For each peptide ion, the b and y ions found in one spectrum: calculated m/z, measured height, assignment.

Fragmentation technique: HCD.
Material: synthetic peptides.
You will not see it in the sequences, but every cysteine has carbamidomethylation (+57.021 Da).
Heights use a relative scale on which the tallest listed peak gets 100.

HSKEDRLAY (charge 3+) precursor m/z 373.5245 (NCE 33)
182.081	100	y1
225.098	51	b2
241.622	8	b4(2+)
253.118	8	y2
319.169	10	y5(2+)
353.193	7	b3
377.186	86	b6(2+)
433.728	18	b7(2+)
469.246	32	b8(2+)
482.236	6	b4
522.303	16	y4
597.263	4	b5
637.330	20	y5
766.373	19	y6

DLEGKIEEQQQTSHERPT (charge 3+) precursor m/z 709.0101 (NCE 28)
120.066	43	y1
217.118	23	y2
229.118	69	b2
320.164	17	y5(2+)
358.161	29	b3
363.680	8	y6(2+)
373.219	20	y3
414.204	14	y7(2+)
415.182	13	b4
478.233	14	y8(2+)
502.262	21	y4
542.263	22	y9(2+)
543.277	11	b5
585.786	14	b10(2+)
606.292	21	y10(2+)
639.321	27	y5
656.361	20	b6
670.813	20	y11(2+)
700.339	66	b12(2+)
726.353	53	y6
735.334	65	y12(2+)
785.404	17	b7
791.876	100	y13(2+)
827.401	54	y7
855.924	22	y14(2+)
884.435	87	y15(2+)
914.447	18	b8
948.956	48	y16(2+)
954.956	11	b16(2+)
955.459	41	y8
1042.505	17	b9
1083.518	9	y9

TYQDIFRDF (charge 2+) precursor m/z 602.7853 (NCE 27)
166.086	5	y1
265.118	36	b2
281.113	5	y2
393.177	8	b3
437.214	21	y3
470.730	15	y7(2+)
508.204	13	b4
520.246	2	b8(2+)
552.261	8	y8(2+)
584.283	49	y4
621.288	2	b5
697.367	26	y5
812.394	69	y6
924.457	10	b7
940.452	100	y7
1039.484	2	b8
1103.516	3	y8